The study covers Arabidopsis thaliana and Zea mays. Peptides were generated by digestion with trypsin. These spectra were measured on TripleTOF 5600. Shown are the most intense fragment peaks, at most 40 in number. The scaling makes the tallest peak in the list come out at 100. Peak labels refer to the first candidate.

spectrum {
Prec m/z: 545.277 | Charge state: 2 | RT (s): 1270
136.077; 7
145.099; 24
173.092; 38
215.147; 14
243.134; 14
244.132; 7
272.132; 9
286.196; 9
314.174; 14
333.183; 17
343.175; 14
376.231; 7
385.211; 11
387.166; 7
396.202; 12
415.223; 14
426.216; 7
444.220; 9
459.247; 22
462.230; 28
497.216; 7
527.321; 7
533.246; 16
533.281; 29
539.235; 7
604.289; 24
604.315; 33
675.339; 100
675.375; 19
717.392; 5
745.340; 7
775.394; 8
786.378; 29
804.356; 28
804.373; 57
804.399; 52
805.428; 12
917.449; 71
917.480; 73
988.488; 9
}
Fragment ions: 333.183 y3+, 462.230 y4+, 533.246 y5+, 604.289 y6+, 675.339 y7+, 804.373 y8+, 917.449 y9+, 459.247 y9++, 988.488 y10+, 173.092 b2+, 415.223 b4+, 244.132 y2-H2O+, 444.220 y4-H2O+, 786.378 y8-H2O+, 145.099 a2+, 243.134 internal-LE, 314.174 internal-ALE, 385.211 internal-ALEA
Candidates, best first:
  TALEAAAEADK (99%)
Elemental formula: C45H76N12O19
Monoisotopic mass: 1088.5350 Da
Backbone bonds with an ion: 8 of 10
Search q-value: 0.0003
Order not fixed by the main ion series: A9-K11